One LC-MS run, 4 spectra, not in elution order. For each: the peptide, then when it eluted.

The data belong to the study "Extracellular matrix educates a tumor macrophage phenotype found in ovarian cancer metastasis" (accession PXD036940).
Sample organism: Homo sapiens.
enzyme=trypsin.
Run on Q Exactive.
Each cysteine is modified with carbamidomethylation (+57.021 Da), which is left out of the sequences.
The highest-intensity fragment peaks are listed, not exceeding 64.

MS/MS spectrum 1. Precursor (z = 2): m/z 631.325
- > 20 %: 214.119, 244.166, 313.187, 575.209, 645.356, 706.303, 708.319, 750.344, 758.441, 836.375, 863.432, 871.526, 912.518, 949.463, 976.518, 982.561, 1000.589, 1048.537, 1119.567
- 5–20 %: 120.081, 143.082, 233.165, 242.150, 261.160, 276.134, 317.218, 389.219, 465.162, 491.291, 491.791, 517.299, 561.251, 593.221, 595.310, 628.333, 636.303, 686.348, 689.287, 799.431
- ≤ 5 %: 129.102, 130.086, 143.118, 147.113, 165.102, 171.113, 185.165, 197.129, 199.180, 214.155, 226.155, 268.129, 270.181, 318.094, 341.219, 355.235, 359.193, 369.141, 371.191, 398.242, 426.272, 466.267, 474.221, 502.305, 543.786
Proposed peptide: [Carbamyl]-VAVIQFSDDPK
Match confidence: good
Peaks accounted for:
120.081  imm. F
129.102  y1-H2O
130.086  y1-NH3
143.082  b1
147.113  y1
214.119  b2
226.155  y2-H2O
244.166  y2
313.187  b3
318.094  int(SDD)
341.219  int(VIQ)
359.193  y3
389.219  int(IQF)
426.272  b4
465.162  int(FSDD)
474.221  y4
561.251  y5
708.319  y6
836.375  y7
949.463  y8
1048.537  y9
1119.567  y10
tR = 93.4 min

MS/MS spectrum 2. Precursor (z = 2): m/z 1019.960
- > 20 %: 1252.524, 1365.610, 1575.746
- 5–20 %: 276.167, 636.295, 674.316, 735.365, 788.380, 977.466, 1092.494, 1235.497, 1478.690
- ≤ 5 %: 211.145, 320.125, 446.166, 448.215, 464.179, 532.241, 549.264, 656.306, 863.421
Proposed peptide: SGFGDPLICDNQVSTGDTR
Match confidence: firm
Peaks accounted for:
211.145  int(PL)
276.167  y2
320.125  int(FGD)
446.166  b5-H2O
448.215  y4
464.179  b5
532.241  y5-NH3
549.264  y5
636.295  y6
656.306  b7-H2O
674.316  b7
735.365  y7
788.380  y14^2
863.421  y8
977.466  y9
1092.494  y10
1235.497  y11-NH3
1252.524  y11
1365.610  y12
1478.690  y13
1575.746  y14
tR = 75.3 min

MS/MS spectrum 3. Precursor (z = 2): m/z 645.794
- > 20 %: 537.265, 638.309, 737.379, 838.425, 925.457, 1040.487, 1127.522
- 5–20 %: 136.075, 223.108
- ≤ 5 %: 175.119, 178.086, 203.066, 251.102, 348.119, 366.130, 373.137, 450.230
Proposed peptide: YSDSTVTSTSSR
Match confidence: firm
Peaks accounted for:
136.075  imm. Y
175.119  y1
203.066  int(SD)
223.108  a2
251.102  b2
348.119  b3-H2O
366.130  b3
450.230  y4
537.265  y5
638.309  y6
737.379  y7
838.425  y8
925.457  y9
1040.487  y10
1127.522  y11
tR = 26.8 min

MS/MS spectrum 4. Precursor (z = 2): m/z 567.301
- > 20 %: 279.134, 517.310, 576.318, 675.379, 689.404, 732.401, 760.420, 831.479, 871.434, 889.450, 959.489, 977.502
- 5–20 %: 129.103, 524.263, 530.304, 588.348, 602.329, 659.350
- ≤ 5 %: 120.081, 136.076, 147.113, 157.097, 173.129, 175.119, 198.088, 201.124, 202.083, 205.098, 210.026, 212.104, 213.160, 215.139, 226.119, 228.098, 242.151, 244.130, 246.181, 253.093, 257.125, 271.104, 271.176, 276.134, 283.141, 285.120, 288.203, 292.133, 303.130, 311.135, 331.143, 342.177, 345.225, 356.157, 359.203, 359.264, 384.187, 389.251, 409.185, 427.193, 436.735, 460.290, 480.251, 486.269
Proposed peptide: [Carbamyl]-LSGTGSAGATIR
Match confidence: good
Peaks accounted for:
129.103  a1
157.097  b1
175.119  y1
215.139  int(TI)
226.119  b2-H2O
244.130  b2
271.176  y2-NH3
283.141  b3-H2O
288.203  y2
303.130  int(SGTG)
384.187  b4-H2O
389.251  y3
436.735  y10-H2O^2
460.290  y4
480.251  y11-H2O^2
517.310  y5
588.348  y6
675.379  y7
732.401  y8
959.489  b11
977.502  y11
tR = 57.3 min